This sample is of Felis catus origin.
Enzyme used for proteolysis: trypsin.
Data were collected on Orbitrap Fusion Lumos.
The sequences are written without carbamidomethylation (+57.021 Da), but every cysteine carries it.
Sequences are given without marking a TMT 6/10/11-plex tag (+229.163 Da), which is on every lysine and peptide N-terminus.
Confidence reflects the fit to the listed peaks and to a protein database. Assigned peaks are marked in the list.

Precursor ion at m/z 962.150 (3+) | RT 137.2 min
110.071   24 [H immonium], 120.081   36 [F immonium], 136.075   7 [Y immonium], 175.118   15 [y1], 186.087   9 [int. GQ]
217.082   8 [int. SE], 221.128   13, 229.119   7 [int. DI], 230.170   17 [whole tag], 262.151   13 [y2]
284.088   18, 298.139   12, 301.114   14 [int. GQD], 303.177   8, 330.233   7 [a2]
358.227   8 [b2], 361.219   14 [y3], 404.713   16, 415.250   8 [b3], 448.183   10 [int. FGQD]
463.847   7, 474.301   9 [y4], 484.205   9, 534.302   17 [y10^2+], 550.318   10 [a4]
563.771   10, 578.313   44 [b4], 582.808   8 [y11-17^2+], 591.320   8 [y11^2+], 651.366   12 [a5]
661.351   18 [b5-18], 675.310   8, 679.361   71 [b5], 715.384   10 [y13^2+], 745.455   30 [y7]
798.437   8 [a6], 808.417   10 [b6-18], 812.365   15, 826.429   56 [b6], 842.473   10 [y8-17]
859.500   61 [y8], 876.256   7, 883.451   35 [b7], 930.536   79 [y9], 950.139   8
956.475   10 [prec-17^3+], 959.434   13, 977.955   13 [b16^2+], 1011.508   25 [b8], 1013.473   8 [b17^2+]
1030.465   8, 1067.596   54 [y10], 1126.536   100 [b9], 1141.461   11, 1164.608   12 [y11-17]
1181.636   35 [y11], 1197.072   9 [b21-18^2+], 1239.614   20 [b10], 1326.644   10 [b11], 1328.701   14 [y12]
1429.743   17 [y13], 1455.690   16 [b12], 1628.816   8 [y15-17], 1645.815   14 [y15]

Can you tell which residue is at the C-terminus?
The residue is arginine (R).

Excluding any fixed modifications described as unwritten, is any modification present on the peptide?
Negative.

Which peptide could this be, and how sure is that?
GAGYTFGQDISETFNHANGLTLVSR (confidence 0.99)

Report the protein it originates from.
Serine/threonine-protein phosphatase (PPP2CA, A0ABI7Y092), residues 215 to 239; number of other genes with the same peptide: 1.

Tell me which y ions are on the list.
y1, y2, y3, y4, y7, y8, y9, y10, y11, y12, y13 and y15.

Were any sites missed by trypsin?
None were missed.